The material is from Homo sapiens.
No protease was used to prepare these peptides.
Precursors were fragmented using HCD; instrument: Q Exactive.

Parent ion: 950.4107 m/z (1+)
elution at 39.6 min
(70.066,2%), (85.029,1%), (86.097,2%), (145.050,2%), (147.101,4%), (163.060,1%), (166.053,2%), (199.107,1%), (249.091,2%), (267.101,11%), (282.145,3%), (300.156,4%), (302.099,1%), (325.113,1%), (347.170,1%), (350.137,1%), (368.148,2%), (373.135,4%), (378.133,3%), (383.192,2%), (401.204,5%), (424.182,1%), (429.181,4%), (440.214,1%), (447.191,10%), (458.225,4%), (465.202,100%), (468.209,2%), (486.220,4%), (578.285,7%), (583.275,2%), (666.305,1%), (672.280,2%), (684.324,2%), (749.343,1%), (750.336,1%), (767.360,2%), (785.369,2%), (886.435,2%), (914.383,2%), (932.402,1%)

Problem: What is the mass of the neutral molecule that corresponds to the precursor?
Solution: Evaluating 1 × (m/z − 1.00728) gives 949.403 Da.

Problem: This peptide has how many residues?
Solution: Its length is 9 residues.

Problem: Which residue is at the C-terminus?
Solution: Methionine, i.e. M.

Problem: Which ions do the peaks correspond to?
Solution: 465.202 y4 | 267.101 y2 | 447.191 y4-18 | 578.285 y5 | 401.204 y4-64 | 486.220 b5 | 373.135 b4 | 458.225 a5 | 300.156 internal PTT | 282.145 internal PTT-18 | 249.091 y2-18 | 767.360 b8-18 | 785.369 b8 | 383.192 internal GDLP | 684.324 b7 | 70.066 imm P | 166.053 y1 | 86.097 imm L/I | 368.148 y3 | 468.209 b5-18 | 583.275 b6 | 199.107 internal PT | 666.305 b7-18 | 350.137 y3-18 | 932.402 prec-18 | 302.099 internal EGD | 750.336 y7

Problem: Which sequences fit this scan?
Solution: AEGDLPTTM[+15.9949]
Reliability: 99%
Competing matches: none in contention

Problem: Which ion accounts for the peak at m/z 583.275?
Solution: Ion: b6. m/z: 583.275. Corresponds to the first 6 residues (AEGDLP), charge 1+.

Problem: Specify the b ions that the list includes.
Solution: b4, b5, b6, b7 and b8.

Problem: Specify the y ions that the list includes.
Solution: y1, y2, y3, y4, y5 and y7.

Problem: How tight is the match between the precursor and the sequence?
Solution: The calculated m/z is 950.4135, so the error is -3.0 ppm.